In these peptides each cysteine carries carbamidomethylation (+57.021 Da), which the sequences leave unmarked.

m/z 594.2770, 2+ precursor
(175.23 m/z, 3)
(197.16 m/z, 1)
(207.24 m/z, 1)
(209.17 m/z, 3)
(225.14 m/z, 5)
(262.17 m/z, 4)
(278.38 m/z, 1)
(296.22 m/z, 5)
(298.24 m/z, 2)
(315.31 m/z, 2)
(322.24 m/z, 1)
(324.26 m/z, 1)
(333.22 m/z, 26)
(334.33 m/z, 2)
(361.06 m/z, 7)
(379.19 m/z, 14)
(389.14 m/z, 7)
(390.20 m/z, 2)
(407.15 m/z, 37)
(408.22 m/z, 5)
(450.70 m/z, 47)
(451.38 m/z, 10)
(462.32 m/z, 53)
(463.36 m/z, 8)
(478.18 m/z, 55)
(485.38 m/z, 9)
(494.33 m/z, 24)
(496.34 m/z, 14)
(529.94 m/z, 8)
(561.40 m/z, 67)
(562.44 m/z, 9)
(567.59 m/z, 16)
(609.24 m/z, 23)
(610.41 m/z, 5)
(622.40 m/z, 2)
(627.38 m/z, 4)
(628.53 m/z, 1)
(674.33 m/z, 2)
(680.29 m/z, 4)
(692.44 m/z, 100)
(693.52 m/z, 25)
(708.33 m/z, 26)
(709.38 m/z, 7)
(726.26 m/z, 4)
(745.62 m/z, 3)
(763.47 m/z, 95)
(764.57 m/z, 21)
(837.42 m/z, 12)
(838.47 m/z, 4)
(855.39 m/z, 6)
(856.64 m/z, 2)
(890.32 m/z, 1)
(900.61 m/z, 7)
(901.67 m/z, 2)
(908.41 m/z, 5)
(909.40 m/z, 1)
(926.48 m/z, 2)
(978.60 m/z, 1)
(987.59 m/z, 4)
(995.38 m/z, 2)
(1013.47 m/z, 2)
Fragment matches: 692.44 = y6, 763.47 = y7, 561.40 = y5, 462.32 = y4, 450.70 = y8++, 407.15 = b4-H2O, 333.22 = y3, 708.33 = b7-H2O, 693.52 = y6 M+1, 494.33 = y9++, 609.24 = b6-H2O, 764.57 = y7 M+1, 496.34 = b5, 837.42 = b8-H2O, 562.44 = y5 M+1, 485.38 = y9-H2O++, 463.36 = y4 M+1, 529.94 = y10++, 900.61 = y8, 709.38 = b7-H2O M+1, 855.39 = b8, 908.41 = b9-H2O, 610.41 = b6-H2O M+1, 262.17 = y2, 987.59 = y9, 627.38 = b6, 175.23 = y1, 1013.47 = b10, 901.67 = y8 M+1, 926.48 = b9, 909.40 = b9-H2O M+1, 628.53 = b6 M+1
Putative peptide: EASHAMVEASR (high)
Molecular formula: C47H78N16O18S | Mass error: -0.5 ppm | Explained intensity: 80% | Cleavages seen: 10 of 10 | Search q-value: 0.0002 | Observed mass: 1186.539 Da | Residues the ladder does not order: none

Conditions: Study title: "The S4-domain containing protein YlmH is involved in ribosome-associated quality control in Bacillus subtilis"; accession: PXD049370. Source species: Bacillus subtilis subsp. subtilis str. 168. The proteins had been digested by trypsin. The instrument in this experiment was Q Exactive Plus. The fragment scans are low resolution (about ±0.5 m/z).